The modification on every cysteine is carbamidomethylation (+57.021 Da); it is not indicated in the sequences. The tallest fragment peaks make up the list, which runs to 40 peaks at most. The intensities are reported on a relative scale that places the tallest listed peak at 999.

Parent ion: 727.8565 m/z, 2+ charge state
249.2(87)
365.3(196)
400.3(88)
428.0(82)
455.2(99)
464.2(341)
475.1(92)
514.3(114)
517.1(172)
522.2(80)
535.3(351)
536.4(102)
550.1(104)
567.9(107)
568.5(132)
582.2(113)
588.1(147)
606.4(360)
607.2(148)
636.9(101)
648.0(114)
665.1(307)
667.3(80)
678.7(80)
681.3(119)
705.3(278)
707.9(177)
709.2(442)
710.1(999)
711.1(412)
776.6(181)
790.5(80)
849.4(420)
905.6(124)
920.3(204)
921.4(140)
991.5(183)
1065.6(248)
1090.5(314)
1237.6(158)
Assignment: M[+31.9898]LLCEAVAAVM[+15.9949]AK
Confidence: 85%
Not ruled out: none close
Formula: C60H107N15O20S3; Calculated mass: 1453.6979 Da; Precursor mass error: +0.4 ppm; Explained intensity: 50%; Backbone bonds with an ion: 9 of 12; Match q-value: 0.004; Protein match: Arginine--tRNA ligase, cytoplasmic (RARS1, P54136); Protein positions: 635-647
Peak labels:
849.4 b7
606.4 y6
535.3 y5
464.2 y4
1090.5 b10
705.3 y7
1065.6 y10
920.3 b8
365.3 y3
991.5 b9
776.6 y8
1237.6 b11
607.2 y6+i
921.4 b8+i
905.6 y9
550.1 b4
536.4 y5+i
249.2 a2
522.2 a4

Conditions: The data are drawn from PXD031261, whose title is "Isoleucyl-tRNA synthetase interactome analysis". The analysed material came from Homo sapiens. Experimental condition: strain: HEK293T; material: cells; extract: anti-Flag affinity purification eluate, in-gel tryptic digest. Protease for the digest: trypsin. The fragmentation method was CID, and the measurements were made on Orbitrap Fusion Lumos. MS2 resolution: low (0.5 m/z tolerance).